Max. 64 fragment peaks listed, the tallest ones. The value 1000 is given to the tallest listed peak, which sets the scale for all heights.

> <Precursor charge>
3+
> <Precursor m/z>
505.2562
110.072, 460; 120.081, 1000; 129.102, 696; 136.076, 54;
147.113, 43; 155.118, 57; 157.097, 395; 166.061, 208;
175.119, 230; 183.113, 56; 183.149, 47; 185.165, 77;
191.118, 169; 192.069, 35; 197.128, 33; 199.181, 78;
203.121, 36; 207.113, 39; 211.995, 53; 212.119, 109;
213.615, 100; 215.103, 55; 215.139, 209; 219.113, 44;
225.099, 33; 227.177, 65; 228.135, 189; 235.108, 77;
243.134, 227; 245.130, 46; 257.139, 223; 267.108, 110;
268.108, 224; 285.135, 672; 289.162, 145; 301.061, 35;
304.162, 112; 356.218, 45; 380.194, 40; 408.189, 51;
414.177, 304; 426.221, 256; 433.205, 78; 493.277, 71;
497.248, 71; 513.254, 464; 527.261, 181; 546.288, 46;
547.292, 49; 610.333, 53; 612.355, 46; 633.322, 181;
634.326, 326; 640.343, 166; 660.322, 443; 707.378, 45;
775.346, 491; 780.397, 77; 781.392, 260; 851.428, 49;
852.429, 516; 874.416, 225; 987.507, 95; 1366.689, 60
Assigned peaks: 175.119 [y1 +R] | 289.162 [y2 +N] | 426.221 [y3 +H] | 213.615 [y3++] | 513.254 [y4 +S] | 660.322 [y5 +F] | 775.346 [y6 +D] | 874.416 [y7 +V] | 987.507 [y8 +L] | 1366.689 [y11 +HEL] | 285.135 [b2 +FH] | 414.177 [b3 +E] | 527.261 [b4 +L] | 640.343 [b5 +L] | 257.139 [a2] | 612.355 [a5] | 199.181 [int(LL-CO)] | 207.113 [int(FS-CO)] | 215.103 [int(VD)] | 215.139 [int(EL-CO)] | 225.099 [int(SH)] | 227.177 [int(LL)] | 235.108 [int(FS)] | 243.134 [int(EL)] | 267.108 [int(HE)] | 356.218 [int(ELL)] | 380.194 [int(HEL)] | 493.277 [int(HELL)] | 110.072 [immonium H] | 120.081 [immonium F]
Proposed peptides:
1. FHELLVDFSHNR | firm
Molecular formula: C69H100N20O19; Precursor error: -0.4 ppm; Share of listed intensity explained: 59%; Bonds covered: 11 of 11; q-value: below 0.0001; From protein: Uncharacterized HTH-type transcriptional regulator YdhC (ydhC, O05494); Location: 139-150; Taxon: Bacillus subtilis; Neutral mass: 1512.747 Da; Residues whose order the peaks leave open: none

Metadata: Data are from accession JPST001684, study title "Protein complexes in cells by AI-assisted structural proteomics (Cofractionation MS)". Organism: Bacillus subtilis subsp. subtilis str. 168. Sample conditions: strain: 168. The protease used was trypsin. Spectrometer: Q Exactive.